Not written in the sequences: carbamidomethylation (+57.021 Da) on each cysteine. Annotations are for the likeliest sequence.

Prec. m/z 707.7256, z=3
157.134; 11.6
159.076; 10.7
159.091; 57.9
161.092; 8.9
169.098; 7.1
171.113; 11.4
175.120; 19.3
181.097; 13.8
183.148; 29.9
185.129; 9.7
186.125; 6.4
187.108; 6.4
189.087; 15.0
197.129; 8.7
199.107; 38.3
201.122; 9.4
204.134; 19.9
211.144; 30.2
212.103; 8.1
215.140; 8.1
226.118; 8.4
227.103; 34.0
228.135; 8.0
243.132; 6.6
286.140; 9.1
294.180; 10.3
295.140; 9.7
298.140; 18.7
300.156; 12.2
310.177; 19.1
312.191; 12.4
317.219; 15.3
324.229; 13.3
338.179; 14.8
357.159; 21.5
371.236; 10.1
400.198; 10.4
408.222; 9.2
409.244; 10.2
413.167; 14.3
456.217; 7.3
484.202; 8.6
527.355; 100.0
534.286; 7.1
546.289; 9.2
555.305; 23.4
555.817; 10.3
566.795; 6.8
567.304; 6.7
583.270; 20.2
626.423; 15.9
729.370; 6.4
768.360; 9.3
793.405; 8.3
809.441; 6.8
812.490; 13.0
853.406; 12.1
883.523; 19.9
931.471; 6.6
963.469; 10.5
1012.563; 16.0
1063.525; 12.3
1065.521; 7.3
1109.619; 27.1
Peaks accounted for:
y5: 527.355
imm. W: 159.091
b3-H2O: 357.159
int(PEADAV): 583.270
y2: 204.134
y9: 883.523
int(PEA): 298.140
y6: 626.423
y3: 317.219
b2: 189.087
int(PEAD): 413.167
int(LLP): 324.229
y8: 812.490
int(PTL): 312.191
int(WVN): 400.198
int(PTL-H2O): 294.180
b7-H2O: 768.360
int(DAV): 286.140
a2: 161.092
int(PEADA): 484.202
y2-NH3: 187.108
y2-H2O: 186.125
Best hit: STWVNPTLLPEADAVPLLGK
Assignment confidence: high
Not ruled out: none
Formula: C98H157N23O29; Error: +1.5 ppm; From protein: tRNA uridine 5-carboxymethylaminomethyl modification enzyme MnmG (mnmG, Q1LHJ8); Protein positions: 483-502; Measured neutral mass: 2120.155 Da

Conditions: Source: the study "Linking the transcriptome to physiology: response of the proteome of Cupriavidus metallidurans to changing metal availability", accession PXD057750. Biological source: Cupriavidus metallidurans CH34. The sample: medium: Tris-buffered mineral salt medium with sodium gluconate. The protein sample was treated with trypsin for digestion. Fragmentation was carried out by HCD, with Orbitrap Exploris 480 as the instrument.